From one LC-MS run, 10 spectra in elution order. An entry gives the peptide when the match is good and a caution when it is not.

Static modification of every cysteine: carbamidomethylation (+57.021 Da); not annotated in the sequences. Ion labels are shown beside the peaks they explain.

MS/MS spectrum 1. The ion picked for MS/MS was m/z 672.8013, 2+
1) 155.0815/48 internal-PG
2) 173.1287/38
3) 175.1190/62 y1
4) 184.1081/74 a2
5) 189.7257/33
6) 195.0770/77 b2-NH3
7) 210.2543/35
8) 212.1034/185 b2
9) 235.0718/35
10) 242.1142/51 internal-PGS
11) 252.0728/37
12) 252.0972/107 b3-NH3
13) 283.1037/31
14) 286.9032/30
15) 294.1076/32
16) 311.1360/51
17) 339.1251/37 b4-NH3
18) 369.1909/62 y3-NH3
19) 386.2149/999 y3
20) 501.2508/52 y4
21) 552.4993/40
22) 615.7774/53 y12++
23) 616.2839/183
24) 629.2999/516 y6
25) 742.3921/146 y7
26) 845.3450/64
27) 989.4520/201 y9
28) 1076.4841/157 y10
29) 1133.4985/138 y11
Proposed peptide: NPGSSCIGADPNR, probability 99%
Matched intensity: 83% | Precursor neutral mass: 1343.588 Da | Order not shown by the fragments: S5-C6, G8-A9, P11-N12

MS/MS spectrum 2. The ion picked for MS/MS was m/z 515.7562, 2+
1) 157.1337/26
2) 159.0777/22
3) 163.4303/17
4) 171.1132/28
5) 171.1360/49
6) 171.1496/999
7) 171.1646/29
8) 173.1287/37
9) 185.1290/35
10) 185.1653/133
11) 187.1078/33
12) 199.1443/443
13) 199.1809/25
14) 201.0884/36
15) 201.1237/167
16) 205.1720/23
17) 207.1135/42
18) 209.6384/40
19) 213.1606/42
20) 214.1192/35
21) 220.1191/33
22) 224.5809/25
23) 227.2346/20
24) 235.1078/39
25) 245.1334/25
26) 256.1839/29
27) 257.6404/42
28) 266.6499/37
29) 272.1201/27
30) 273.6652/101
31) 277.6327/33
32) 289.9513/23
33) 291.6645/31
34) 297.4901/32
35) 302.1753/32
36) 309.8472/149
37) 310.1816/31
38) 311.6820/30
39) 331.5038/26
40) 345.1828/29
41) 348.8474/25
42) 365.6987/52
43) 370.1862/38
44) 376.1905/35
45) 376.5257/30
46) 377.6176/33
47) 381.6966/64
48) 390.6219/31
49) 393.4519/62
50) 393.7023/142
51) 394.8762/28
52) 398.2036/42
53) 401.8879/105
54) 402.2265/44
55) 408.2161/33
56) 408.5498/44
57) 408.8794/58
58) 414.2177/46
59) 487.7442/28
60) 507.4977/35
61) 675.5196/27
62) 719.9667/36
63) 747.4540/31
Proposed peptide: no peptide assigned
Precursor neutral mass: 1029.498 Da

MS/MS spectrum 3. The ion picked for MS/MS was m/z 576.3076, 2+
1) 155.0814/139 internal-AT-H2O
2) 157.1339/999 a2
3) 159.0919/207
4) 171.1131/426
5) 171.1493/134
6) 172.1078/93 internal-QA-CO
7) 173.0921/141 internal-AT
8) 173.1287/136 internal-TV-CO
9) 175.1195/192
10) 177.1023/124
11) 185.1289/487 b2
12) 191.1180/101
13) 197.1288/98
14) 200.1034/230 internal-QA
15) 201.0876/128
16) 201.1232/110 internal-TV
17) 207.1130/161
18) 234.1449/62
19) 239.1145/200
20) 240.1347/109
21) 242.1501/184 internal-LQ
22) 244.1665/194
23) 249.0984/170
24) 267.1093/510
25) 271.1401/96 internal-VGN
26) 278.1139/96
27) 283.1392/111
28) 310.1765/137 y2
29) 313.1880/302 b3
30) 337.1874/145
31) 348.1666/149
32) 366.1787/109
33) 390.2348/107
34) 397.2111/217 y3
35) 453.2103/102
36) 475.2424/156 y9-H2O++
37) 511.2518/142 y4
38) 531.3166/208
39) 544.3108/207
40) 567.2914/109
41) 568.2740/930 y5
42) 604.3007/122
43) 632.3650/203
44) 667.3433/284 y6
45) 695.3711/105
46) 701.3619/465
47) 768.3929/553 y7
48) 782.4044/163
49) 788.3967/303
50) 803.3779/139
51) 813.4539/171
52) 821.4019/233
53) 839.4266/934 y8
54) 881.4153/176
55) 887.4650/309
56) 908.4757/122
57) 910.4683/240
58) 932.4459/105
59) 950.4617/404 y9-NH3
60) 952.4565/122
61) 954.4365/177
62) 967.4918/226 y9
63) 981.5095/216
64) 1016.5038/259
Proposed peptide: ALQATVGNSYK, probability 98%
Matched intensity: 47% | Precursor neutral mass: 1150.601 Da | Order not shown by the fragments: A1-L2, Y10-K11

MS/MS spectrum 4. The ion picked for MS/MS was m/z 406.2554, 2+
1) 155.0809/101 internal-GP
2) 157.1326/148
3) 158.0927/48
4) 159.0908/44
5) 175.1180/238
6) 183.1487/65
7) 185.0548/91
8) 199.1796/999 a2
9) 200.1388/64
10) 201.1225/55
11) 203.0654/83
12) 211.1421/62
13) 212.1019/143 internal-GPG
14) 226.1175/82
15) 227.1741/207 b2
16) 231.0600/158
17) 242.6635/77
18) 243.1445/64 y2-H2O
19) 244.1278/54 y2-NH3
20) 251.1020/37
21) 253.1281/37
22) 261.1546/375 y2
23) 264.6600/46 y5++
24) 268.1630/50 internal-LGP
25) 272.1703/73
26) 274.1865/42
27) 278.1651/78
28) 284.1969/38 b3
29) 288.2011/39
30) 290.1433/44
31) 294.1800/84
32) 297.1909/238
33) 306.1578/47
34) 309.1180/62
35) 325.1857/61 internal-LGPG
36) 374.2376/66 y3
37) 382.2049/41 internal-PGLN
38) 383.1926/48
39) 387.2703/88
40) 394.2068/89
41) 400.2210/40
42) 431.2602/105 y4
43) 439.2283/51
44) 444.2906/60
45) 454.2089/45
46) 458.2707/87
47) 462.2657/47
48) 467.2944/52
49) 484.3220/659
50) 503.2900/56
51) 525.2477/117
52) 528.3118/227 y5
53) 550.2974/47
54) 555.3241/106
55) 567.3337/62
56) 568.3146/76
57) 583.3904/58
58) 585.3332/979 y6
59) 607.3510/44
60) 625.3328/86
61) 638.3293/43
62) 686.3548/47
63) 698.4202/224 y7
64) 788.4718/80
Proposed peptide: LLGPGLNK, probability 45% / ILGPGLNK, probability 45%
These differ only by I and L, which have the same mass.
Precursor neutral mass: 810.496 Da

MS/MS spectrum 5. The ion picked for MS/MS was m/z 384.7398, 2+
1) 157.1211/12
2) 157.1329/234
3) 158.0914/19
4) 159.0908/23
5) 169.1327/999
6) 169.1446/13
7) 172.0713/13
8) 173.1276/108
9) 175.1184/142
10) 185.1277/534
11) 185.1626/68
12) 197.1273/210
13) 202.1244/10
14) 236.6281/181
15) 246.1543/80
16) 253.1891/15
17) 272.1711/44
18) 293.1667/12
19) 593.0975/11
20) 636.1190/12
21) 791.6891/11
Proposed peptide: no peptide assigned
Precursor neutral mass: 767.465 Da

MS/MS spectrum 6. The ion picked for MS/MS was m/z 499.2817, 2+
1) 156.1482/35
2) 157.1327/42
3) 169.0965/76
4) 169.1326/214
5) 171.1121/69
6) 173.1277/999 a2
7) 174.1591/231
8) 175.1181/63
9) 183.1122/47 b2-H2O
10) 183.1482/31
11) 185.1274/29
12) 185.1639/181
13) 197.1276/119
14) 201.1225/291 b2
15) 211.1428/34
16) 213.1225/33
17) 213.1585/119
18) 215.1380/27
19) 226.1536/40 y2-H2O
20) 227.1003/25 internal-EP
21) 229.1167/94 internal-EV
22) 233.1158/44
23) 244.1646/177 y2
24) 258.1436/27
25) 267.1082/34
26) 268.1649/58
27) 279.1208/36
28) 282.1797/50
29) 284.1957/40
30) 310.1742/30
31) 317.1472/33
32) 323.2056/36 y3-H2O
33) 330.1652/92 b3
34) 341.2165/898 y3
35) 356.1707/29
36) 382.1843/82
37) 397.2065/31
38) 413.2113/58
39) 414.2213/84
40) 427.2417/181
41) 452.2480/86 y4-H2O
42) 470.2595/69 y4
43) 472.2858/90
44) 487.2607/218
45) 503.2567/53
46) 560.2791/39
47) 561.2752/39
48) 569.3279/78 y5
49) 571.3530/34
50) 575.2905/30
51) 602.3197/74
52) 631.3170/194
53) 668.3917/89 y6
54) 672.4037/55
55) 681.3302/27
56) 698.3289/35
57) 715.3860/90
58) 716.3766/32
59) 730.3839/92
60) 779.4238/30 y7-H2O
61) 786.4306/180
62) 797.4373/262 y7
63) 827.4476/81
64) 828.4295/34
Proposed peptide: SIEVVEPPK, probability 95%
Matched intensity: 49% | Precursor neutral mass: 996.549 Da | Order not shown by the fragments: S1-I2, P8-K9

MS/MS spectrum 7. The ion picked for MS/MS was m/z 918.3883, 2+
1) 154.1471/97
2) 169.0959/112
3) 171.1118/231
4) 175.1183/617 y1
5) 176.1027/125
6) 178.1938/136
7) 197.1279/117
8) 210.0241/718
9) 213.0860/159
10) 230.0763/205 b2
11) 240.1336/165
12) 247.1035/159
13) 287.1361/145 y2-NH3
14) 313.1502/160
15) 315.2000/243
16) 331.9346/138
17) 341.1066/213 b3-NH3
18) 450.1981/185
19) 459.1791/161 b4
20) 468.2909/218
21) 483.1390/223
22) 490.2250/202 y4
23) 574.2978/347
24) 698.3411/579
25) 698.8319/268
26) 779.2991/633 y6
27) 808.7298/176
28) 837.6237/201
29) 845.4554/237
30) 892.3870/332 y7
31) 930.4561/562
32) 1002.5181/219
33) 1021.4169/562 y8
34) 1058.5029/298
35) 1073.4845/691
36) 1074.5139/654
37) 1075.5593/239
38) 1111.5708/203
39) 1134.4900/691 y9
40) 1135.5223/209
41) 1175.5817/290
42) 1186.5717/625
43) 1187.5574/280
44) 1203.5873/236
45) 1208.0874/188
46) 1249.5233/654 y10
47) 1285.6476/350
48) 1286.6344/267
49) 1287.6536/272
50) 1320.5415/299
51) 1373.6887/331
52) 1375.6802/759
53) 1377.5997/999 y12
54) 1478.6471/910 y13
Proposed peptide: DNQTGADIEICEGEER, probability 99%
Matched intensity: 35% | Precursor neutral mass: 1834.762 Da | Order not shown by the fragments: D1-N2, G5-A6, C11-E12, G13-E15

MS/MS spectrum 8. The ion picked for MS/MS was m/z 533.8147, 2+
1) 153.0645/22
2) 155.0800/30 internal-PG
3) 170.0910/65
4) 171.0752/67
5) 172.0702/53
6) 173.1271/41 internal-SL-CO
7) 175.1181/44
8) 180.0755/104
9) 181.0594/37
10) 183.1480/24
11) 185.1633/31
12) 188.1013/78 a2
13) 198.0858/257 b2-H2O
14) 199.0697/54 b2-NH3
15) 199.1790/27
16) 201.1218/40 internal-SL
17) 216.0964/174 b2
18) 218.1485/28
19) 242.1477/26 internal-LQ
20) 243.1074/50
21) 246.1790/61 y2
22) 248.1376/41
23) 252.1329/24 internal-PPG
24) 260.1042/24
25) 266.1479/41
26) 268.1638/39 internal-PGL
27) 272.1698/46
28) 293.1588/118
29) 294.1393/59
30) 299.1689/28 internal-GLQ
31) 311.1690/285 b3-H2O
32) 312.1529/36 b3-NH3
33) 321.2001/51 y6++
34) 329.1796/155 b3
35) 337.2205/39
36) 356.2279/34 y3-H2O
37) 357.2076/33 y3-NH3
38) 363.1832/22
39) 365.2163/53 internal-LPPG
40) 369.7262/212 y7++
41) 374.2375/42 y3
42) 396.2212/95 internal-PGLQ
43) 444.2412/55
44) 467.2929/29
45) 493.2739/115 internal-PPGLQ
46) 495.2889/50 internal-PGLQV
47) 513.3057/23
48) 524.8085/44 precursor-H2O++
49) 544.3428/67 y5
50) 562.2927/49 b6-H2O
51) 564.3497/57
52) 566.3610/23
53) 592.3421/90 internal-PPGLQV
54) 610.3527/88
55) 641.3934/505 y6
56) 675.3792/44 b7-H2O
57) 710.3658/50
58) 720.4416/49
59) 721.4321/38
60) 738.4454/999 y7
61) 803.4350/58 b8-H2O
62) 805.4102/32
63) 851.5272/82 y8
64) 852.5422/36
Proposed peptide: QSLPPGLQVK, probability 95%
Matched intensity: 74% | Precursor neutral mass: 1065.615 Da | Order not shown by the fragments: Q1-S2, G6-L7, V9-K10

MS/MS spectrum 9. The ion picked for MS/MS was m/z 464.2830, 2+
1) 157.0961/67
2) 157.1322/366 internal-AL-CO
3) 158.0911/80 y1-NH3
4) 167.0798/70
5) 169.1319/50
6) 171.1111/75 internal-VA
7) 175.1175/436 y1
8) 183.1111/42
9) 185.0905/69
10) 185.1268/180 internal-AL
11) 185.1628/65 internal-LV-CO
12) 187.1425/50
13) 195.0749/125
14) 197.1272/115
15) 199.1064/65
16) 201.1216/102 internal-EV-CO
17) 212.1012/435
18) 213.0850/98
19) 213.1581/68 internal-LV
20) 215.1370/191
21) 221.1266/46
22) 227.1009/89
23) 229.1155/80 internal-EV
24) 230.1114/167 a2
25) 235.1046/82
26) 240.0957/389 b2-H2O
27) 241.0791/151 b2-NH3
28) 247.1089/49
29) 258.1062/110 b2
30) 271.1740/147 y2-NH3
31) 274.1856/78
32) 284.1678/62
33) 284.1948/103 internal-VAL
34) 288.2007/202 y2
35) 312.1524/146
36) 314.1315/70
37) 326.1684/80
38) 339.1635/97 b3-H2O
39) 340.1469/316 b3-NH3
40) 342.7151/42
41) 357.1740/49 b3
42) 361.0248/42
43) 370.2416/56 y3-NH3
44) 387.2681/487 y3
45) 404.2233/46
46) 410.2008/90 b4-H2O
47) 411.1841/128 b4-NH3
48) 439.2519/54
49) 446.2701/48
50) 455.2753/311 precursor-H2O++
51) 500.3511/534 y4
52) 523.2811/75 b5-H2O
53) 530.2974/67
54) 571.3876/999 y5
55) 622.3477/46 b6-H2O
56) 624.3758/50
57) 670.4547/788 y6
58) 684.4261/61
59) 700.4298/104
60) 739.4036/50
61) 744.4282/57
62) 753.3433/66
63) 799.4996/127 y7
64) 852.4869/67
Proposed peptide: QEVALVLR, probability 99%
Matched intensity: 71% | Precursor neutral mass: 926.551 Da | Order not shown by the fragments: none

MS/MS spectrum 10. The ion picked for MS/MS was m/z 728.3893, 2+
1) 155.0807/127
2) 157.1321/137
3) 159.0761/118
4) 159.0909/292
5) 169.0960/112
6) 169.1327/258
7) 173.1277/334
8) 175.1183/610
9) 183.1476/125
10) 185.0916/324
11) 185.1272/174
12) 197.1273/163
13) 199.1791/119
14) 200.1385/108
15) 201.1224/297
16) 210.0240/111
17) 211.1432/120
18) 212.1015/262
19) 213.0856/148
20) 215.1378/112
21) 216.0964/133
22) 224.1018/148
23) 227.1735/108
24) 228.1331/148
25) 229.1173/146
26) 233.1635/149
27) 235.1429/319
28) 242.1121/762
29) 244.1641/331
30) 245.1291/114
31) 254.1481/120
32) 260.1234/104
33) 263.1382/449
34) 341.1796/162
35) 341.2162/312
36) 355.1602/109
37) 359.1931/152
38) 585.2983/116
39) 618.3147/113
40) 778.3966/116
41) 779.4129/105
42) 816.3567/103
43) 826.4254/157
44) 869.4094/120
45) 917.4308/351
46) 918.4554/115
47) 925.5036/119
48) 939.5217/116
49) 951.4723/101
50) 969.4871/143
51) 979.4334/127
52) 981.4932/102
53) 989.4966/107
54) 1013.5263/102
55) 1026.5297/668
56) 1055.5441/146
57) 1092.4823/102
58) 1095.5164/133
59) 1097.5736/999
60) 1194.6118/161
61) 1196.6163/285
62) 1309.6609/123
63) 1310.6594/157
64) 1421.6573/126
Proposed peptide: unassigned
Precursor neutral mass: 1454.764 Da

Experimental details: The protein sample was treated with trypsin for digestion. Measured on Q Exactive (HCD).